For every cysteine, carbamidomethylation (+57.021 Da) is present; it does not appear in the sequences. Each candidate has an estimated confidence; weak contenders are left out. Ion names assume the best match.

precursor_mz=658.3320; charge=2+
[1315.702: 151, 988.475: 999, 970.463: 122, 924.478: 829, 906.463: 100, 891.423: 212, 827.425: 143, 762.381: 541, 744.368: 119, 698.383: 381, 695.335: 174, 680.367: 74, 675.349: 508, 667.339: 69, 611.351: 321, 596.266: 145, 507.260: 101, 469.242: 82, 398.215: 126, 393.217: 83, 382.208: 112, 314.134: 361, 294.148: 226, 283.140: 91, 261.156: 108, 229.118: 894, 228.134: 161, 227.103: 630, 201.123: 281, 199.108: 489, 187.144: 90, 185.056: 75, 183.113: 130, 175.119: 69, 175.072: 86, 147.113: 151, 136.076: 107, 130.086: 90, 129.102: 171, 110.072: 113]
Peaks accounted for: 147.113 [y1+] | 294.148 [y2+] | 393.217 [y3+] | 507.260 [y4+] | 675.349 [y6+] | 762.381 [y7+] | 891.423 [y8+] | 988.475 [y9+] | 229.118 [b2+] | 129.102 [y1-H2O+] | 130.086 [y1-NH3+] | 611.351 [y6-CH4SO+] | 698.383 [y7-CH4SO+] | 744.368 [y7-H2O+] | 827.425 [y8-CH4SO+] | 924.478 [y9-CH4SO+] | 970.463 [y9-H2O+] | 201.123 [a2+] | 199.108 [internal-PE-CO] | 227.103 [internal-PE] | 283.140 [internal-PAN] | 314.134 [internal-PES] | 382.208 [internal-PANV] | 596.266 [internal-PESPAN]
Possible sequences:
- LDVPESPANVM[Oxidation]K | 99%
Molecular formula: C56H94N14O20S | Theoretical neutral mass: 1314.6490 Da | Share of listed intensity explained: 82% | Observed mass: 1314.649 Da

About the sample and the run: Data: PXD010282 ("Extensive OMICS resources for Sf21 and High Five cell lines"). Organisms in this study: Spodoptera frugiperda and Trichoplusia ni. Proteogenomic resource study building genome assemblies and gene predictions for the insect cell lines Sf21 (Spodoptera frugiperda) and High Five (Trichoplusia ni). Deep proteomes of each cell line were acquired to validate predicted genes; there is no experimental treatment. The sample: strain: Sf21; material: cells; extract: tryptic peptides, high pH reversed-phase prefractionated; method: MaxQuant Andromeda peak list, HCD FTMS. Enzyme used for proteolysis: trypsin. Multiply charged fragments may be listed at their singly charged m/z, since the data were charge-deconvoluted.